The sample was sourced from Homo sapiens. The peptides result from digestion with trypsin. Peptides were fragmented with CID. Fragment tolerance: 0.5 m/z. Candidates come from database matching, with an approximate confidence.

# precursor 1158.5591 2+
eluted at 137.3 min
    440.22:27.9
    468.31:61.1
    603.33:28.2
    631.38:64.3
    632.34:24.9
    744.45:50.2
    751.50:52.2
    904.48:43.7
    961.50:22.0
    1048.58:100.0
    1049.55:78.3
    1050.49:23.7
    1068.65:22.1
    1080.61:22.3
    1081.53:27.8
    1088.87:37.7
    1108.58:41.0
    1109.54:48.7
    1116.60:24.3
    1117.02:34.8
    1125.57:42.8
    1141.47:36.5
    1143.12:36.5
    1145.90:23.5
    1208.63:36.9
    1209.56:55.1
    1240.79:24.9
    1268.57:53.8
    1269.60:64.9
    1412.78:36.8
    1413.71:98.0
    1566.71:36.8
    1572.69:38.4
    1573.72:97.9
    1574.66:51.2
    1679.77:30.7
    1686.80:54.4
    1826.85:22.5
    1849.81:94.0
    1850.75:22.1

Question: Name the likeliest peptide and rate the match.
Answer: (+304.21)-YYLC(+57.02)GFC(+57.02)PAELFTNTR
Chance of being right: 0.99

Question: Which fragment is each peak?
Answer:
751.50: y6
1048.58: y9
1208.63: y10
1412.78: y12
1572.69: y13
468.31: b1
631.38: b2
744.45: b3
904.48: b4
961.50: b5
1108.58: b6
1268.57: b7
440.22: a1
603.33: a2
1080.61: a6
632.34: b2 M+1
1049.55: y9 M+1

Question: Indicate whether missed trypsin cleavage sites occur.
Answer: None.

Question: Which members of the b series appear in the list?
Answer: b1, b2, b3, b4, b5, b6 and b7.